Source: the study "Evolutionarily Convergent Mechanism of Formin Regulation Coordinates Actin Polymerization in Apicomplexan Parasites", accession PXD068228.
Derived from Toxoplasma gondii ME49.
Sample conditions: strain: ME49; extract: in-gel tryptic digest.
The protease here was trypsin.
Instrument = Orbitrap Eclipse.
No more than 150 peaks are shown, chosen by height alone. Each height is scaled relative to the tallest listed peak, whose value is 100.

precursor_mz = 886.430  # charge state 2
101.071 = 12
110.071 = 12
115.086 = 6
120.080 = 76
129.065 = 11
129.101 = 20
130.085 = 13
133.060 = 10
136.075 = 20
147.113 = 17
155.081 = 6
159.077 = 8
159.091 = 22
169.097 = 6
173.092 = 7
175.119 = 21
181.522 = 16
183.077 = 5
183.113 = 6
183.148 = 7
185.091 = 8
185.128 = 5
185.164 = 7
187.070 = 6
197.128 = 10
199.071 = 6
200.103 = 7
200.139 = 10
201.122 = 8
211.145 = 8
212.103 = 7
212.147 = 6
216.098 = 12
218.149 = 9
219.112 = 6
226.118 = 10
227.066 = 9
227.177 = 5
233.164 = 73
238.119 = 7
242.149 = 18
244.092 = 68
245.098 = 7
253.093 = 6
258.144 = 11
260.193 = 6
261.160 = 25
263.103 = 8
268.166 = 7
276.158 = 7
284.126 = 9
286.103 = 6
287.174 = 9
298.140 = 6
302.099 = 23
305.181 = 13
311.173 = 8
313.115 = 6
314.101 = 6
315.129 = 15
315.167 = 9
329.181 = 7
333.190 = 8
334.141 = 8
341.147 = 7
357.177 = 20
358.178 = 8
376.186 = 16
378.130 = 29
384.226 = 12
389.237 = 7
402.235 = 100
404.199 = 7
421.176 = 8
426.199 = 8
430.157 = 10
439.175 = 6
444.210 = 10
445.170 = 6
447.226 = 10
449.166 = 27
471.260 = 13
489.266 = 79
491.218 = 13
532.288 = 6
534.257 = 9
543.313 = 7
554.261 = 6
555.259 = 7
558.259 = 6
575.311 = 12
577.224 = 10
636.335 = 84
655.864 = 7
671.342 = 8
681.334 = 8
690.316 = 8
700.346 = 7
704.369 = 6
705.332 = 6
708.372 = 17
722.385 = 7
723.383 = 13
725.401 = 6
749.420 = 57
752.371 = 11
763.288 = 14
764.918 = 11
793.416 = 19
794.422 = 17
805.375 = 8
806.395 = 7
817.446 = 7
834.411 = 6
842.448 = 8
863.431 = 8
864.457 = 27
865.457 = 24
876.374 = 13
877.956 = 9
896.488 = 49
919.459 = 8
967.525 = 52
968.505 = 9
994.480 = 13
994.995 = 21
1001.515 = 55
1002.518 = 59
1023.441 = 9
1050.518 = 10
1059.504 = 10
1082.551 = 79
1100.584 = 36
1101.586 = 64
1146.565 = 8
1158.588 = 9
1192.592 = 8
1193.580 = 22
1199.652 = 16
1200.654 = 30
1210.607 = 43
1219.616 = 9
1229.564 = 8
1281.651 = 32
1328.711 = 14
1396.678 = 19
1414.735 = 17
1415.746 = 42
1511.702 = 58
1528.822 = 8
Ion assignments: 147.113 y1, 218.149 y2, 305.181 y3, 402.235 y4, 489.266 y5, 636.335 y6, 749.420 y7, 896.488 y8, 967.525 y9, 1082.551 y10, 1210.607 y11, 1281.651 y12, 1396.678 y13, 1511.702 y14, 261.160 b2, 376.186 b3, 491.218 b4, 876.374 b8, 1023.441 b9, 129.101 y1-H2O, 130.085 y1-NH3, 200.139 y2-H2O, 201.122 y2-NH3, 287.174 y3-H2O, 384.226 y4-H2O, 471.260 y5-H2O, 1192.592 y11-H2O, 1193.580 y11-NH3, 233.164 a2, 159.077 int(SA), 185.091 int(SP), 187.070 int(DA), 200.103 int(AQ), 216.098 int(QD-CO), 219.112 int(AF), 244.092 int(QD), 263.103 int(FD), 302.099 int(DDA), 315.129 int(DAQ), 334.141 int(DAF), 378.130 int(FDD), 430.157 int(DDAQ), 447.226 int(DAFI), 449.166 int(FDDA), 101.071 immonium Q, 120.080 immonium F, 245.098 int(QD) 13C
Best hit: IFDDAQDAFIFSPSAK
Match confidence: high
Theoretical neutral mass: 1770.8465 Da | Matched intensity: 51% | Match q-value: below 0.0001 | Protein: Myb family DNA-binding domain-containing protein (TGME49_275480, S8GDA5) | Species: Toxoplasma gondii | Observed mass: 1770.845 Da | Residues whose order the peaks leave open: I1-F2